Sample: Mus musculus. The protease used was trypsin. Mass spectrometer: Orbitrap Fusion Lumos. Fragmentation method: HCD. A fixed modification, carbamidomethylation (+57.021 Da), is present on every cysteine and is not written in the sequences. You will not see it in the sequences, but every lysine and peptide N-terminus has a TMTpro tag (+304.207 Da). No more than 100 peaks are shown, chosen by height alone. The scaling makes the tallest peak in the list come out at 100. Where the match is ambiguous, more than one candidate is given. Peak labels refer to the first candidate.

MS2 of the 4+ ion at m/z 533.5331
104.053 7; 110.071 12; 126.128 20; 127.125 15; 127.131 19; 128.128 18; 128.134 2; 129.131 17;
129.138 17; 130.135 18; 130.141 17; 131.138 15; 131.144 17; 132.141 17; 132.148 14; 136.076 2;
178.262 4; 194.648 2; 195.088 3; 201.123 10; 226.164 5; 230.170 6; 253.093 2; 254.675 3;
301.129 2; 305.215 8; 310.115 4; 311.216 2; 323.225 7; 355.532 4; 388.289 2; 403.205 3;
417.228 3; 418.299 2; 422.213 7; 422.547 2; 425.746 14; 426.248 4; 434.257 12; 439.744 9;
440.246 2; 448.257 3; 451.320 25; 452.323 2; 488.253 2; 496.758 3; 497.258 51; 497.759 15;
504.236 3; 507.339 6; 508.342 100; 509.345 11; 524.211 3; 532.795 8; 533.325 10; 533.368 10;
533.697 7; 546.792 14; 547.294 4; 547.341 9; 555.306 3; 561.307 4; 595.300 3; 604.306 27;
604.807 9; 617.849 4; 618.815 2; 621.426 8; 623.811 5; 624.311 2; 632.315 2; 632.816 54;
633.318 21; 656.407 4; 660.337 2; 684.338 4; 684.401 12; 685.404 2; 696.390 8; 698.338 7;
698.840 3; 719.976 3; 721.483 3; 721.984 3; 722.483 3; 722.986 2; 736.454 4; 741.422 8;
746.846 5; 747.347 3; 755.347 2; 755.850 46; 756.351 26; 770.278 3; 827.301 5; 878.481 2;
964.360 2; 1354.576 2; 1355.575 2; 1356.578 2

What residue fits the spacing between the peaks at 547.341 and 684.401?
Subtraction gives 137.060, which matches the residue mass of histidine (H) (137.059).

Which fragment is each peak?
104.053 is Imm-M, 110.071 is Imm-H, 126.128 is reporter ion, 127.125 is reporter ion, 127.131 is reporter ion, 128.128 is reporter ion, 128.134 is reporter ion, 129.131 is reporter ion, 129.138 is reporter ion, 130.135 is reporter ion, 130.141 is reporter ion, 131.138 is reporter ion, 131.144 is reporter ion, 132.141 is reporter ion, 132.148 is reporter ion, 195.088 is HG internal, 226.164 is y1^2, 253.093 is HD internal, 254.675 is y2^2, 305.215 is cleaved tag, 310.115 is GHD internal, 311.216 is y3^2, 403.205 is b8^3, 422.213 is b9^3, 422.547 is b9^3+i, 434.257 is b1, 439.744 is b5^2, 440.246 is b5^2+i, 451.320 is y1, 452.323 is y1+i, 488.253 is b6-18^2, 497.258 is b6^2, 497.759 is b6^2+i, 504.236 is b11^3, 508.342 is y2, 509.345 is y2+i, 546.792 is b7^2, 547.294 is b7^2+i, 547.341 is b2, 595.300 is b8-18^2, 604.306 is b8^2, 604.807 is b8^2+i, 618.815 is y9-17^2, 621.426 is y3, 623.811 is b9-18^2, 624.311 is b9-18^2+i, 632.816 is b9^2, 633.318 is b9^2+i, 656.407 is a3, 684.401 is b3, 685.404 is b3+i, 698.338 is b10^2, 698.840 is b10^2+i, 736.454 is y4, 741.422 is b4, 746.846 is b11-18^2, 747.347 is b11-18^2+i, 755.850 is b11^2, 756.351 is b11^2+i, 878.481 is b5

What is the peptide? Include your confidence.
EIHGHDVDGMDLGK (prob. 99%)

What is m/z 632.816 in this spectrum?
m/z: 632.816 | Ion: b9^2 | Description: the first 9 residues (EIHGHDVDG), charge 2+